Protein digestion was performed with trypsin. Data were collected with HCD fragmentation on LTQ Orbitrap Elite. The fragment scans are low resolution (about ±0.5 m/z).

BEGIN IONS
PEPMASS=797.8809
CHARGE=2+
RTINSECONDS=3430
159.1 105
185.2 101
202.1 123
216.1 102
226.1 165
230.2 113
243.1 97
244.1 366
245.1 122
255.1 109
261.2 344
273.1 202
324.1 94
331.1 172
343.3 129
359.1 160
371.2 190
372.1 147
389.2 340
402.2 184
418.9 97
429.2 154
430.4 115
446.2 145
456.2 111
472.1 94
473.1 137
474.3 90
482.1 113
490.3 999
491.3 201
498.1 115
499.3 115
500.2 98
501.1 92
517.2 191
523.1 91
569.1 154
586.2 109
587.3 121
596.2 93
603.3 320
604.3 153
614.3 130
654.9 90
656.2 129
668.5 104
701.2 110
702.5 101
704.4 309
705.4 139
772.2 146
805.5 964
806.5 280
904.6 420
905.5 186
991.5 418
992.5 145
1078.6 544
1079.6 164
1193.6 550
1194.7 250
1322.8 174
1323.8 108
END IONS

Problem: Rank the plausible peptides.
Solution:
1) ASNEDSSVTTITQNK (near certain)

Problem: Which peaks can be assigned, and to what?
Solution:
261.2	y2
389.2	y3
490.3	y4
603.3	y5
704.4	y6
805.5	y7
904.6	y8
991.5	y9
1078.6	y10
1193.6	y11
1322.8	y12
159.1	b2
273.1	b3
402.2	b4
517.2	b5
243.1	y2-H2O
244.1	y2-NH3
371.2	y3-H2O
255.1	b3-H2O
586.2	b6-H2O
587.3	b6-NH3
772.2	b8-H2O
491.3	y4 isotope
705.4	y6 isotope
806.5	y7 isotope
905.5	y8 isotope
992.5	y9 isotope
1079.6	y10 isotope
1194.7	y11 isotope
1323.8	y12 isotope

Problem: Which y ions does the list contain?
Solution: y2, y3, y4, y5, y6, y7, y8, y9, y10, y11 and y12.

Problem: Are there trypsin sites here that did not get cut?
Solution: There are none.